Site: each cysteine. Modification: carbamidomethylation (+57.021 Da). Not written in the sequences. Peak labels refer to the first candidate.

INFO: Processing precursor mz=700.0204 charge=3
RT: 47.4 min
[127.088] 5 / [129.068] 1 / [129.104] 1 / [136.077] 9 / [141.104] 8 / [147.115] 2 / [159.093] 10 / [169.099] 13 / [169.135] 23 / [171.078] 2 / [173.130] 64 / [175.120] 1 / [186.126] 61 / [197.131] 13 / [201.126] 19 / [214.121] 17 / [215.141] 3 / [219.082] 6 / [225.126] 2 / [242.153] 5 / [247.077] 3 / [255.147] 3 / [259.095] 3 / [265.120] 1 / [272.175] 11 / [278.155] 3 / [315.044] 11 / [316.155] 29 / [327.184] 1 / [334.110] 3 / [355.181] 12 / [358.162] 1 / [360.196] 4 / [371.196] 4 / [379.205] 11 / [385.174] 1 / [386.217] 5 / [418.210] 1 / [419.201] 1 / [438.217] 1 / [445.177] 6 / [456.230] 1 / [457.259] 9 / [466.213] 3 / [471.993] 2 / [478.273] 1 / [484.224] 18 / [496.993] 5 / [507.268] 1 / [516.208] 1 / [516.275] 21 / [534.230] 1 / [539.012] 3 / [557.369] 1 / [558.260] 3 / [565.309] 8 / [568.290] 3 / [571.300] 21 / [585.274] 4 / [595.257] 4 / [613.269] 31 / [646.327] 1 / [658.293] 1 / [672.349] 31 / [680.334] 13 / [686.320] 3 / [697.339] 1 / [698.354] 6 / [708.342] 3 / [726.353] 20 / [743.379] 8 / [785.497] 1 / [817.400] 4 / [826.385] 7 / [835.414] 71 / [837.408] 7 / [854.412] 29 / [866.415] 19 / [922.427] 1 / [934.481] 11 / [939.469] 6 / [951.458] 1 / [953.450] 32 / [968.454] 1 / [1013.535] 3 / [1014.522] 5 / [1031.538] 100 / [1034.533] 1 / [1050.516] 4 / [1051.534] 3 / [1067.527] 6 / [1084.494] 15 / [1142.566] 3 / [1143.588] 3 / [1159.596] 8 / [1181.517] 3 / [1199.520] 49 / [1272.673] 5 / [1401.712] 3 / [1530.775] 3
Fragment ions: {"Imm-Y": 136.077, "int(PA-CO)": 141.104, "Imm-W": 159.093, "int(PA)": 169.099, "int(VP-CO)": 169.135, "y1": 175.120, "a2": 186.126, "int(VP)": 197.131, "b2": 214.121, "int(LQ)": 242.153, "y2-NH3": 255.147, "int(EE)": 259.095, "int(YT)": 265.120, "y2": 272.175, "int(PAW)": 355.181, "int(PVY)": 360.196, "int(ELQ)": 371.196, "y3": 386.217, "y7(2+)": 418.210, "int(WEE)": 445.177, "y4": 457.259, "int(PAWE)": 484.224, "y9-H2O(2+)": 507.268, "y9(2+)": 516.275, "int(WEEL)": 558.260, "b5": 568.290, "y5": 571.300, "int(PAWEE)": 613.269, "int(PVYTNA)": 646.327, "y6": 672.349, "b6": 697.339, "int(PAWEEL)": 726.353, "y7-H2O": 817.400, "b7": 826.385, "y7": 835.414, "y8": 934.481, "b8": 939.469, "y9-H2O": 1013.535, "y9-NH3": 1014.522, "y9": 1031.538, "b9": 1067.527, "y10-NH3": 1142.566, "y10": 1159.596, "y11": 1272.673, "y12": 1401.712, "y13": 1530.775}
Suggested sequence: NVPAWEELQPVYTNANPR
P(correct): 99%
Alternative assignments: nothing close
Mods: none
Formula: C94H140N26O29
Theoretical neutral mass: 2097.0280 Da
Matched intensity: 60%
Cleavages seen: 14 of 17
From protein: Fc receptor-like protein 5 (FCRL5, Q96RD9)
Organism: Homo sapiens
Order not shown by the fragments: N1-V2, P3-W5

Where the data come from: Sampled organism(s): Homo sapiens. Acquired with HCD fragmentation.